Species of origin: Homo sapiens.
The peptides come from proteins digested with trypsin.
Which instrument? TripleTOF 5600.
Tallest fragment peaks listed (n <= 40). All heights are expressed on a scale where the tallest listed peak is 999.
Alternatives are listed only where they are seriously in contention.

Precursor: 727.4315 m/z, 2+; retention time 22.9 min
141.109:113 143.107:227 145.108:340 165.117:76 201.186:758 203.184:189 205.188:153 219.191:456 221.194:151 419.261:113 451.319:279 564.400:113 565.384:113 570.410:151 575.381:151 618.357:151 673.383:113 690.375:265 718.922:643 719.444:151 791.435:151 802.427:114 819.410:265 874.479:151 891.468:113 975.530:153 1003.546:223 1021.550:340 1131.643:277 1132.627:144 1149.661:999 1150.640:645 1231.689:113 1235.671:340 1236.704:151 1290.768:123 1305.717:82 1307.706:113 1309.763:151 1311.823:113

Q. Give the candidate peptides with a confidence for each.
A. [iTRAQ8plex]-NRDEAIK[iTRAQ8plex] (prob. 95%)

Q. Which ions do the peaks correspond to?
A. y(1) +K[iTRAQ8plex] 451.319; y(2) +I 564.400; b(1) +[iTRAQ8plex]-N 419.261; b(3) +RD 690.375; b(4) +E 819.410; b(6) +AI 1003.546; prec-NH3^2 718.922

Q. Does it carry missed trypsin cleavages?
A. n = 1; after R2.

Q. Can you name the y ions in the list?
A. y1 and y2.

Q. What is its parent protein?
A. Myosin-9 (MYH9, P35579), residues 1632 to 1638.

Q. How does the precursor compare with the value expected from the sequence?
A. Expected m/z 727.4328; deviation -1.8 ppm.